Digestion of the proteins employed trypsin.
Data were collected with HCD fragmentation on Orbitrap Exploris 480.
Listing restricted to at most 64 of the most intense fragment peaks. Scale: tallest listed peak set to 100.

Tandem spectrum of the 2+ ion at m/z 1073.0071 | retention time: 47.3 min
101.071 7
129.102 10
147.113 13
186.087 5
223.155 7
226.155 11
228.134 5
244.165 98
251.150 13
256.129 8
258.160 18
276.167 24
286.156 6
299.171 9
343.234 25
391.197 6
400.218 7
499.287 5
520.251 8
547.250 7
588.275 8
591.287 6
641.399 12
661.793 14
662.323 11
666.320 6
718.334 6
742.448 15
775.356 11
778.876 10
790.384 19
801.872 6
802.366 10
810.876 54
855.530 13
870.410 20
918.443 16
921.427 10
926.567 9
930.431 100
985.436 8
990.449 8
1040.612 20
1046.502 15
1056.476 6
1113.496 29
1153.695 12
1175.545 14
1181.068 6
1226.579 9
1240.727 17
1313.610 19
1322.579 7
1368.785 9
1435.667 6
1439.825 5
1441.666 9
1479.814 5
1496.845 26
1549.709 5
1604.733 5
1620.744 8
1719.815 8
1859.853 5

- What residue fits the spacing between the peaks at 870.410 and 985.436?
  Observed 115.026, residue mass 115.027, matched to aspartate (D).

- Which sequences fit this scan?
  #1 WVPGTYQSLGADGFGFADTR: near certain, 99%

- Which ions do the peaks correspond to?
  101.07 [immonium Q]; 256.13 [int PGT]; 258.16 [a2]; 276.17 [y2]; 286.16 [b2]; 391.20 [y3]; 547.25 [int PGTYQ]; 591.29 [y5-H2O]; 666.32 [y6]; 870.41 [y8]; 921.43 [y18-H2O^2]; 930.43 [y18^2]; 985.44 [y9]; 1056.48 [y10]; 1113.50 [y11]; 1226.58 [y12]; 1313.61 [y13]; 1441.67 [y14]; 1604.73 [y15]; 1859.85 [y18]

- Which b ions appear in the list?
  b2.

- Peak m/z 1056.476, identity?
  m/z 1056.476 corresponds to y10, i.e. the last 10 residues (ADGFGFADTR), charge 1+.

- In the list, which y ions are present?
  y2, y3, y6, y8, y9, y10, y11, y12, y13, y14, y15 and y18.